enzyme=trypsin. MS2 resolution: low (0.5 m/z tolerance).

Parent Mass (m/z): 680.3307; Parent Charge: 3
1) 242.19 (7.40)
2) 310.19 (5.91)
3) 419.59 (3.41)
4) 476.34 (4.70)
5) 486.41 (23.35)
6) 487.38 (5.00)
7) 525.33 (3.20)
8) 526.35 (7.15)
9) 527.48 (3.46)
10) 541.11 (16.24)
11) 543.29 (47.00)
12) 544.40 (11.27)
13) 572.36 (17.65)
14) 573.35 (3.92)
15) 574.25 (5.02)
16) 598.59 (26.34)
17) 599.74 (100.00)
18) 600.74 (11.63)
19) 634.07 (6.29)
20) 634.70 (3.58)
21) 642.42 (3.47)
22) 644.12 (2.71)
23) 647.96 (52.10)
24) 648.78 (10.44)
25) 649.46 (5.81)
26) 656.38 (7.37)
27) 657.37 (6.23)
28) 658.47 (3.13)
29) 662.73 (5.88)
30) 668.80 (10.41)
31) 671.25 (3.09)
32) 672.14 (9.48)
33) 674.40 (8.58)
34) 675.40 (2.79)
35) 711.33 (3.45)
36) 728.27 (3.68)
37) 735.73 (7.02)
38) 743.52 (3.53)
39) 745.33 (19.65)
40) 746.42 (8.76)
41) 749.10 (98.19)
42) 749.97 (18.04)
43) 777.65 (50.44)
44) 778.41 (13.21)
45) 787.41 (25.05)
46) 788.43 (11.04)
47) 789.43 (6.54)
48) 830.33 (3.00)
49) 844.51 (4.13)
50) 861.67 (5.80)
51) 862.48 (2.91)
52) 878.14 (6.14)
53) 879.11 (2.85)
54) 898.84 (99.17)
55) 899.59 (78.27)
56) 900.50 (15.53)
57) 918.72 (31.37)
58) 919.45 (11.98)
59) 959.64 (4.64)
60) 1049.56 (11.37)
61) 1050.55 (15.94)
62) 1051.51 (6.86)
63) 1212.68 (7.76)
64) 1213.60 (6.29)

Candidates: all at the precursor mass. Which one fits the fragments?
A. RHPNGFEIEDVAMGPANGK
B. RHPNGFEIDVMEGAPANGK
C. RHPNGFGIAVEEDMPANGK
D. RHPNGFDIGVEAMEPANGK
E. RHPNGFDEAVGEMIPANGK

RHPNGFEIEDVAMGPANGK, listed as A. Count of matched b and y ions: 15 for A, 10 for B, 7 for C, 5 for D and 6 for E.

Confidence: 0.99
Peak annotations:
476.34 b8++
486.41 y5+
487.38 y5+ iso1
525.33 y6-H2O+
526.35 y6-NH3+
541.11 b9++
543.29 y6+
544.40 y6+ iso1
598.59 b10++
647.96 b11++
656.38 y7-H2O+
745.33 y8+
746.42 y8+ iso1
749.10 b13++
777.65 b14++
844.51 y9+
861.67 b16++
918.72 b17++
959.64 y10+